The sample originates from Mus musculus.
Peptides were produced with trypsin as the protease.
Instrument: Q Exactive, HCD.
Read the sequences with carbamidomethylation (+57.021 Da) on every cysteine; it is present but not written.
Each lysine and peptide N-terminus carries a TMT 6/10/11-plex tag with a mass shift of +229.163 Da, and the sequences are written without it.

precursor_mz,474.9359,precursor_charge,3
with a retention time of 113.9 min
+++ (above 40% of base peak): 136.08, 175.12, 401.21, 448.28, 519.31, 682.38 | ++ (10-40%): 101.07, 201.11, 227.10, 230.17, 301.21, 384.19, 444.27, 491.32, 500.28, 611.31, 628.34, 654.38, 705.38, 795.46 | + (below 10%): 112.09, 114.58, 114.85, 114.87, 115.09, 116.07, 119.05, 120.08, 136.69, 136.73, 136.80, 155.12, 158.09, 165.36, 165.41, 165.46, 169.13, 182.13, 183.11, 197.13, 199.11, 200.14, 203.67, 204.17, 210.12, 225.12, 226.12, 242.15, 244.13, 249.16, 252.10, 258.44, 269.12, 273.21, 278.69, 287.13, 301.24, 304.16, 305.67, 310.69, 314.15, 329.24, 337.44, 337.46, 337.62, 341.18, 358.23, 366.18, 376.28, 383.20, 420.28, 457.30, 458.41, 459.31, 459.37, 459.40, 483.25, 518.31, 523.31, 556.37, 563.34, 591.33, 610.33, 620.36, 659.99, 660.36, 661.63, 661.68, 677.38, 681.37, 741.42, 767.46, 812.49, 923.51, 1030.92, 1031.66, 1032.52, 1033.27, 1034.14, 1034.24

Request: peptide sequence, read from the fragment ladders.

The precursor has m/z 474.9359 and charge 3+, which gives a neutral mass of 1421.786 Da.

Start at 19.018 (water plus a proton) and follow the y series from the C-terminus:
y1 175.12: +156.10 = R
y2 304.16: +129.04 = E
y3 401.21: +97.05 = P
y4 500.28: +99.07 = V
y5 628.34: +128.06 = Q
y6 741.42: +113.08 = L/I
The whole peptide (MH+) lies 681.37 above the last y ion, matching an unassigned stretch

Reading from the N-terminal end, the b series starts at a proton (1.007):
b1 301.21: +300.20 = A with the terminal +229.16
b2 448.28: +147.07 = F
b3 519.31: +71.03 = A
b4 682.38: +163.07 = Y
b5 795.46: +113.08 = L/I
b6 923.51: +128.05 = Q

Peptide matched to the spectrum: AFAYLQVPER, computed mass 1421.787 Da. Note that the steps do not separate L from I.

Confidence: near certain, 99%
Annotated peaks: [(175.12, "y_1"), (304.16, "y_2"), (401.21, "y_3"), (201.11, "y_3²⁺"), (500.28, "y_4"), (628.34, "y_5"), (741.42, "y_6"), (301.21, "b_1"), (448.28, "b_2"), (519.31, "b_3"), (682.38, "b_4"), (795.46, "b_5"), (923.51, "b_6"), (158.09, "y_1-NH3"), (287.13, "y_2-NH3"), (383.20, "y_3-H2O"), (384.19, "y_3-NH3"), (483.25, "y_4-NH3"), (610.33, "y_5-H2O"), (611.31, "y_5-NH3"), (305.67, "y_5-H2O²⁺"), (273.21, "a_1"), (420.28, "a_2"), (491.32, "a_3"), (654.38, "a_4"), (767.46, "a_5"), (169.13, "internal-VP-CO"), (197.13, "internal-VP"), (199.11, "internal-PE-CO"), (227.10, "internal-PE"), (242.15, "internal-LQ"), (101.07, "immonium Q"), (112.09, "immonium R-NH3"), (120.08, "immonium F"), (136.08, "immonium Y"), (230.17, "tag ion")]